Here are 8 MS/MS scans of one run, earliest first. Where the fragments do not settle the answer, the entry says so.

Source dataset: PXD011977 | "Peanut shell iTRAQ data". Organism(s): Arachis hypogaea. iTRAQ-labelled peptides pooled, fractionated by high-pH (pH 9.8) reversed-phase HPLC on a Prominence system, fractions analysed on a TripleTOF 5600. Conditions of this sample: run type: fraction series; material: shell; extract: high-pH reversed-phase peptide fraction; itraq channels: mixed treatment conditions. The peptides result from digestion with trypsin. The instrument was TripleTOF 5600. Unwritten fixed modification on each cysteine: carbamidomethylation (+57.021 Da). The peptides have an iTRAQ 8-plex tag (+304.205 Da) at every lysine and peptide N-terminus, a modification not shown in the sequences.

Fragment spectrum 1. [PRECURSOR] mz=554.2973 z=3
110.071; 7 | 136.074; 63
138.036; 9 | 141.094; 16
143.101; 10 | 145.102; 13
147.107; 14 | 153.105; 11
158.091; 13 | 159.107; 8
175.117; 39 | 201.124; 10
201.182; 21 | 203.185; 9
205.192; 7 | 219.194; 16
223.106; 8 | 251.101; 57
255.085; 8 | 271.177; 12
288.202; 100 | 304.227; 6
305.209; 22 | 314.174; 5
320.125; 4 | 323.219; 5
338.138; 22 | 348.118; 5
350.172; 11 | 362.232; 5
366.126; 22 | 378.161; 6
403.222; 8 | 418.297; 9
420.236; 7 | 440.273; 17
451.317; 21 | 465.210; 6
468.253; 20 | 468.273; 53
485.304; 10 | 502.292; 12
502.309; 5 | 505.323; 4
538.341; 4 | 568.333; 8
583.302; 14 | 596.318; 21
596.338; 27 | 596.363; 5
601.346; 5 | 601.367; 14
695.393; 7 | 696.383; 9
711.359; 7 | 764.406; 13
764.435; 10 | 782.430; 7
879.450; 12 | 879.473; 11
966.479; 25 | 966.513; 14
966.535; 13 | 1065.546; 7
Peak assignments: nothing assigned
Best hit: no confident match
Measured neutral mass: 1659.870 Da

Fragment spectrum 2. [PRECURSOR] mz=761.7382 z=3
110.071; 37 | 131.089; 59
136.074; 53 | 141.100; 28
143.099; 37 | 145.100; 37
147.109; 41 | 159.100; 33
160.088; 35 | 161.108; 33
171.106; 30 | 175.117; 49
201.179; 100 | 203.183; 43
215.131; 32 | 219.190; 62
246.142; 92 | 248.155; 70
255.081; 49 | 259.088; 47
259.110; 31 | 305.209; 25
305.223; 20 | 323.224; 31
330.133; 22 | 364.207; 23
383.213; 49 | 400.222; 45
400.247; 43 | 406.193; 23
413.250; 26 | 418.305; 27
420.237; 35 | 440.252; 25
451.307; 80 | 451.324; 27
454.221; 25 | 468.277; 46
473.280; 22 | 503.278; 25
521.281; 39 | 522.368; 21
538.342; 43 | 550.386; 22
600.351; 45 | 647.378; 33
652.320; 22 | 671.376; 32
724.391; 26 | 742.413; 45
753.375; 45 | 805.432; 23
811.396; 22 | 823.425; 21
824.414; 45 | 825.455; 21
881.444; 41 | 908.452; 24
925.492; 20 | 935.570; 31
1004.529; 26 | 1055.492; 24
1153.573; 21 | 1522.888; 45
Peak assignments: {"175.117": "y1", "160.088": "y3(2+)", "383.213": "y7(2+)", "925.492": "y17(2+)", "647.378": "b3", "136.074": "immonium Y", "305.209": "cleaved tag"}
Best hit: EGRAGRMNINDLYGLGSR (very low) or DAEEASDKRMRPNR (very low)
Another sequence also explains some of the peaks.
Measured neutral mass: 2282.193 Da

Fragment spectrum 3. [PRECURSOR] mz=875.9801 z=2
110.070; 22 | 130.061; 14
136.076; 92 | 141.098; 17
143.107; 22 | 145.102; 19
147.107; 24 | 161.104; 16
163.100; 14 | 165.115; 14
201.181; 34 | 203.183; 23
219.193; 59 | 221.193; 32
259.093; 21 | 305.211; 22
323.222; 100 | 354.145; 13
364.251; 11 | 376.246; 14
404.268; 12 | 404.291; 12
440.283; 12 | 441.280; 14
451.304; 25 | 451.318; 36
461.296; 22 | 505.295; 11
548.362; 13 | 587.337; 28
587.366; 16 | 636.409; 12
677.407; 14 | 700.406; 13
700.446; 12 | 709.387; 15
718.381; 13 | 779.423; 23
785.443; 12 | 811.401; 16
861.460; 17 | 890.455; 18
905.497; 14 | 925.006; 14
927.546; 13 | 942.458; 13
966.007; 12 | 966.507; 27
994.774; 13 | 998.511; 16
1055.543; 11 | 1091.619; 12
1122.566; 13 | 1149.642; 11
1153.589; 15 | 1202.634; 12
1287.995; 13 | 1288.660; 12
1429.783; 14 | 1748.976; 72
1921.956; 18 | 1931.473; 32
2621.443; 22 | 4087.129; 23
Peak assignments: nothing assigned
Best hit: not identified
Measured neutral mass: 1749.946 Da

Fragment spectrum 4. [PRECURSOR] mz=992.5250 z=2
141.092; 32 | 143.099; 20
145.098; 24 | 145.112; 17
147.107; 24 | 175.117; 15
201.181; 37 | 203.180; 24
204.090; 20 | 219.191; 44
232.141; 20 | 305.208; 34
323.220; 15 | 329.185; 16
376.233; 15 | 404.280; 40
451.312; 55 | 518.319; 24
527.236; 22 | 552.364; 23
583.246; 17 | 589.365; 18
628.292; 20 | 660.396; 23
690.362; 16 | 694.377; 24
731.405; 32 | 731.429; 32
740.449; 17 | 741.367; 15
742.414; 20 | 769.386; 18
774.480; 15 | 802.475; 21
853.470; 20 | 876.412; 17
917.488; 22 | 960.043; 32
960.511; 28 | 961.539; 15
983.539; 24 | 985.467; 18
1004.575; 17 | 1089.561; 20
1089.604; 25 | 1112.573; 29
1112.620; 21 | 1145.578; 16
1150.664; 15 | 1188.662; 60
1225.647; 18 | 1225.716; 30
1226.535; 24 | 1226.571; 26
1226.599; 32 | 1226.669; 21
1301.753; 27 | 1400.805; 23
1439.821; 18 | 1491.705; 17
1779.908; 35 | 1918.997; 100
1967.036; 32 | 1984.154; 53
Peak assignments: nothing assigned
Best hit: unknown
Measured neutral mass: 1983.035 Da

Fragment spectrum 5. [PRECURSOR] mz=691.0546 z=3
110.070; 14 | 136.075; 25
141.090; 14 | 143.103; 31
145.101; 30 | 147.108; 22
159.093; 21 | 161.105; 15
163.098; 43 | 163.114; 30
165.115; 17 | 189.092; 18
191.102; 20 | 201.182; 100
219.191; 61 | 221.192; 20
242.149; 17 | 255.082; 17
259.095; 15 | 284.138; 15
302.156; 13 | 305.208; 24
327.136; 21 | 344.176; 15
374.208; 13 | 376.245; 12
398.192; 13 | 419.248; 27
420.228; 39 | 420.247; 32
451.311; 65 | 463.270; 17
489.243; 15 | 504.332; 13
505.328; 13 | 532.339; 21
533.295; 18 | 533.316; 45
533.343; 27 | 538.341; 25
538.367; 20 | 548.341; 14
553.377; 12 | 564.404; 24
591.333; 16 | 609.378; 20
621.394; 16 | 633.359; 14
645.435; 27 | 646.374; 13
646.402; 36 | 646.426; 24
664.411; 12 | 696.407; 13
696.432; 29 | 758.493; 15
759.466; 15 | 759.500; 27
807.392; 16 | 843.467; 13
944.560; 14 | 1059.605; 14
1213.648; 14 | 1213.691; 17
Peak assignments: nothing assigned
Best hit: no peptide assigned
Measured neutral mass: 2070.142 Da

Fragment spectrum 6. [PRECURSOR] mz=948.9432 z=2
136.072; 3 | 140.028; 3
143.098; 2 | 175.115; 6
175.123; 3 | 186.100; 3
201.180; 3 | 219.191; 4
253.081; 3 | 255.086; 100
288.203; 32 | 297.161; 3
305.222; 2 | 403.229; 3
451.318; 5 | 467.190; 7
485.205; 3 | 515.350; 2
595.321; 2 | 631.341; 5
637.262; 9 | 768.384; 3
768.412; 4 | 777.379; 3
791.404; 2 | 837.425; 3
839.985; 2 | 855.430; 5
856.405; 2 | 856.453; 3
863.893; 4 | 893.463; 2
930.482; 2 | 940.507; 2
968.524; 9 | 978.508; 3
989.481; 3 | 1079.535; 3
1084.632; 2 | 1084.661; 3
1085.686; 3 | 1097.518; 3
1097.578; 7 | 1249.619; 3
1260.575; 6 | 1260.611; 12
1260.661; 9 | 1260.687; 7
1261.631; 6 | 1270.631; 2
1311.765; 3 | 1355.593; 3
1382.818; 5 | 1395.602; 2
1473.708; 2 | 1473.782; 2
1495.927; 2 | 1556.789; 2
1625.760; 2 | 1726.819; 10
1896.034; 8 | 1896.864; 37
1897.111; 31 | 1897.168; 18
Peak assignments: nothing assigned
Best hit: unassigned
Measured neutral mass: 1895.872 Da

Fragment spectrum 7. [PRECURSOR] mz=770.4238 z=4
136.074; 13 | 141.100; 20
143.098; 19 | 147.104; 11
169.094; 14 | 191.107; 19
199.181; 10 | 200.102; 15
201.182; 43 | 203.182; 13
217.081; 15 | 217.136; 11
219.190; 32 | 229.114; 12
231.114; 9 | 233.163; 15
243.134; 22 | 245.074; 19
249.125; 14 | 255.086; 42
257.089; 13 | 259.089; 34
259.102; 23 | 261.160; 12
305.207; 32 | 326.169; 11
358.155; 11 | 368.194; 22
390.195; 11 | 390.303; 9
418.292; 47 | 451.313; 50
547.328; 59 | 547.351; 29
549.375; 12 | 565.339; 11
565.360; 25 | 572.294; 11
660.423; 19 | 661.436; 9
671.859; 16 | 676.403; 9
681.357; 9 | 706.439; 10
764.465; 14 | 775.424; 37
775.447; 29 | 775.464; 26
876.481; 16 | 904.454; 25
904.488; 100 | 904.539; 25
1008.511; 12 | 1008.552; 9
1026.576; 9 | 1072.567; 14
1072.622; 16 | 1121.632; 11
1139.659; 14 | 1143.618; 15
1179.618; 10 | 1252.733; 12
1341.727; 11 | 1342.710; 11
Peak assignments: nothing assigned
Best hit: no reliable match
Measured neutral mass: 3077.666 Da

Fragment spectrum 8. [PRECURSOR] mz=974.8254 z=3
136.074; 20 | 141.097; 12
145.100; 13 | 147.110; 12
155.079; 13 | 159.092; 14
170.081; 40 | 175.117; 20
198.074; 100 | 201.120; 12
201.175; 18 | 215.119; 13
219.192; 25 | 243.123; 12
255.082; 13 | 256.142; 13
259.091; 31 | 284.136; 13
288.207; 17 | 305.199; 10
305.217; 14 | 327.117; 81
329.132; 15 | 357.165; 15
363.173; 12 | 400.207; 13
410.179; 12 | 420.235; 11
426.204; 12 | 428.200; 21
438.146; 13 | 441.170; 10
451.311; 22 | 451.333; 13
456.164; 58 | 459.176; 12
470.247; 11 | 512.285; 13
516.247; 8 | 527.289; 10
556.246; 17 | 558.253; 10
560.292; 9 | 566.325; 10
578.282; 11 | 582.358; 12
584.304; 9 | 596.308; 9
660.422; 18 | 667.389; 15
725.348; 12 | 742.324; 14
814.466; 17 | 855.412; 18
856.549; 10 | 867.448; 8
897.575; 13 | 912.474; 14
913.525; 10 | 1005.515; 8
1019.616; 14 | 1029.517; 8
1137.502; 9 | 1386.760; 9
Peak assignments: {"175.117": "y1", "288.207": "y2", "725.348": "y5", "363.173": "y5(2+)", "527.289": "b6(2+)", "136.074": "immonium Y"}
Best hit: FRGLM(+15.99)QSISDGETLRDAYNCIR (very low)
Measured neutral mass: 2921.454 Da